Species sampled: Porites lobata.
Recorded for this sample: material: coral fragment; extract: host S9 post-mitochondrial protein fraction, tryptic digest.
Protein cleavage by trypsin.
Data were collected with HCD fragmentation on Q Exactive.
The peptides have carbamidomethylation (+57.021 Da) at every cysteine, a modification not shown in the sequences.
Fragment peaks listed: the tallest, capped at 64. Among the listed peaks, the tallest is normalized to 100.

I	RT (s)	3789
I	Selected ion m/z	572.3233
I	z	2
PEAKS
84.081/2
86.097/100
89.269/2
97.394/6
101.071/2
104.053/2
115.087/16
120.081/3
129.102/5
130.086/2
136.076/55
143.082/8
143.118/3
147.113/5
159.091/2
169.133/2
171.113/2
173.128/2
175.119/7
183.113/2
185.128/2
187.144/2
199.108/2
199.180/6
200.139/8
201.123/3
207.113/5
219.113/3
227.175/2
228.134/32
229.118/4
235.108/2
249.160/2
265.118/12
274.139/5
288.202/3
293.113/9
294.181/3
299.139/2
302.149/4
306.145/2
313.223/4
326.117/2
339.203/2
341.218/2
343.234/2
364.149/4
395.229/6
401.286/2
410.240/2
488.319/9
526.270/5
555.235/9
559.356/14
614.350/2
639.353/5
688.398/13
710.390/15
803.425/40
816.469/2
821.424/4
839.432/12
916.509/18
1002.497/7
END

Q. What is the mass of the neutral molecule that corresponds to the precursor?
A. By the relation M = (m/z − 1.00728) × 2, M is 1142.632 Da.

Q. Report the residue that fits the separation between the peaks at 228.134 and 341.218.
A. Delta = 113.084; match: leucine or isoleucine (L/I) (residue mass 113.084).

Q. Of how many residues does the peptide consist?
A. 11 residues long.

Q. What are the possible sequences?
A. GGIIDEASLLR 0.99

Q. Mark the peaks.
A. 86.097 (immonium L/I); 143.118 (internal GI-28); 171.113 (internal GI); 173.128 (internal SL-28); 175.119 (y1); 183.113 (internal SL-18); 199.180 (internal II-28); 200.139 (a3); 201.123 (internal SL); 227.175 (internal II); 228.134 (b3); 229.118 (internal ID); 288.202 (y2); 313.223 (a4); 341.218 (b4); 401.286 (y3); 488.319 (y4); 559.356 (y5); 688.398 (y6); 803.425 (y7); 916.509 (y8)

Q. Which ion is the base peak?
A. m/z 86.097 is labelled immonium L/I, which refers to the immonium ion of leucine or isoleucine.

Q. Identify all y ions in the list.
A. y1, y2, y3, y4, y5, y6, y7 and y8.